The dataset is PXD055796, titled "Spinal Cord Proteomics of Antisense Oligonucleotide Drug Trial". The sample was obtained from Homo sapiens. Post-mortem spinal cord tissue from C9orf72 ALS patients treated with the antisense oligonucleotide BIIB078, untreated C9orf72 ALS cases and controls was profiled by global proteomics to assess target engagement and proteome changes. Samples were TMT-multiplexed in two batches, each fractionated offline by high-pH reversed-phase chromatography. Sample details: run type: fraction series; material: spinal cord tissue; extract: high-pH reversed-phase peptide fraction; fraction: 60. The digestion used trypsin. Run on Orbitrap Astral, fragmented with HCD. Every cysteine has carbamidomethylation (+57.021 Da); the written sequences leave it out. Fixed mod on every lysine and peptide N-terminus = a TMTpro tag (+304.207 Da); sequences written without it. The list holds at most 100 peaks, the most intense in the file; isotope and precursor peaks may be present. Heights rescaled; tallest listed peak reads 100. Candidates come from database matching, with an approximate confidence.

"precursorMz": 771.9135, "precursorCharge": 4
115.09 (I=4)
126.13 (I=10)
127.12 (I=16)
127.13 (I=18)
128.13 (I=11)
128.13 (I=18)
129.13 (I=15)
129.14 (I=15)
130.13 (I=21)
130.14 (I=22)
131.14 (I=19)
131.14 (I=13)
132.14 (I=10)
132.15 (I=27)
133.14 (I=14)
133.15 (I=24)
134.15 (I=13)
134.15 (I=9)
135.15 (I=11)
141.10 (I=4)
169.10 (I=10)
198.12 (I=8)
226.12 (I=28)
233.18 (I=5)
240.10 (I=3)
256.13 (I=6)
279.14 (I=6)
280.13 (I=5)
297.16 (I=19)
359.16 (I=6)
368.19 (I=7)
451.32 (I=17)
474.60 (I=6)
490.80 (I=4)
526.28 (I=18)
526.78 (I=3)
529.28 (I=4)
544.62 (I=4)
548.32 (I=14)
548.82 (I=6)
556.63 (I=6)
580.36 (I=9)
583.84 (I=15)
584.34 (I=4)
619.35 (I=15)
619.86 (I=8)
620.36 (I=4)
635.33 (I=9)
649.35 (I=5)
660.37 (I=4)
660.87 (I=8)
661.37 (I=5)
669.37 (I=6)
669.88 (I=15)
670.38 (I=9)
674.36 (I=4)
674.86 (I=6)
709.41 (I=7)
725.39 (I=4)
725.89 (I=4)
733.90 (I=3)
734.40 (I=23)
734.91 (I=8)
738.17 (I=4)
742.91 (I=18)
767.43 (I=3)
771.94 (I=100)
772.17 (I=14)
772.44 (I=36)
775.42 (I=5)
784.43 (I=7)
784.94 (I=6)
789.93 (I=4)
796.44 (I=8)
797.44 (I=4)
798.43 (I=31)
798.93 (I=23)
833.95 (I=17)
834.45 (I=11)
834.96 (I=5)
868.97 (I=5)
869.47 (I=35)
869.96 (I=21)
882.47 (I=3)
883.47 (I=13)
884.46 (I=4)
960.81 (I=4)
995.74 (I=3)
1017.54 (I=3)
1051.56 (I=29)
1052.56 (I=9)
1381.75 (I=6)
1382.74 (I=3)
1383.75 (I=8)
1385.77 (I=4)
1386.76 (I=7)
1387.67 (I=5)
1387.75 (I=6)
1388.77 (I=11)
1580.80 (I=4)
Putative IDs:
  KGEGDAATEQAAPQAPASSEEK | 99%
Precursor mass error: +1.8 ppm | Matched intensity: 69% | Cleavages seen: 15 of 21 | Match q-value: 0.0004 | Protein match: Neuromodulin (GAP43, P17677) | Species: Homo sapiens
Peak labels: 451.32 [y(1)] | 580.36 [y(2)] | 709.41 [y(3)] | 796.44 [y(4)] | 883.47 [y(5)] | 1051.56 [y(7)] | 526.28 [y(7)++] | 674.36 [y(10)++] | 490.80 [b(4)++] | 548.32 [b(5)++] | 583.84 [b(6)++] | 619.35 [b(7)++] | 669.88 [b(8)++] | 734.40 [b(9)++] | 798.43 [b(10)++] | 833.95 [b(11)++] | 869.47 [b(12)++] | 1017.54 [b(15)++] | 660.87 [b(8)-H2O++] | 725.39 [b(9)-H2O++] | 141.10 [int AP-CO] | 169.10 [int AP] | 198.12 [int PQ-CO] | 226.12 [int PQ] | 256.13 [int PAS] | 297.16 [int APQ] | 359.16 [int TEQ] | 368.19 [int QAAP] | 126.13 [reporter] | 127.12 [reporter] | 127.13 [reporter] | 128.13 [reporter] | 128.13 [reporter] | 129.13 [reporter] | 129.14 [reporter] | 130.13 [reporter] | 130.14 [reporter] | 131.14 [reporter] | 131.14 [reporter] | 132.14 [reporter] | 132.15 [reporter] | 133.14 [reporter] | 133.15 [reporter] | 134.15 [reporter] | 134.15 [reporter] | 135.15 [reporter] | 526.78 [y(7)++ isotope] | 548.82 [b(5)++ isotope] | 584.34 [b(6)++ isotope] | 619.86 [b(7)++ isotope] | 620.36 [b(7)++ 2nd isotope] | 661.37 [b(8)-H2O++ isotope] | 670.38 [b(8)++ isotope] | 725.89 [b(9)-H2O++ isotope] | 797.44 [y(4) isotope] | 798.93 [b(10)++ isotope] | 834.45 [b(11)++ isotope] | 834.96 [b(11)++ 2nd isotope] | 869.96 [b(12)++ isotope] | 1052.56 [y(7) isotope]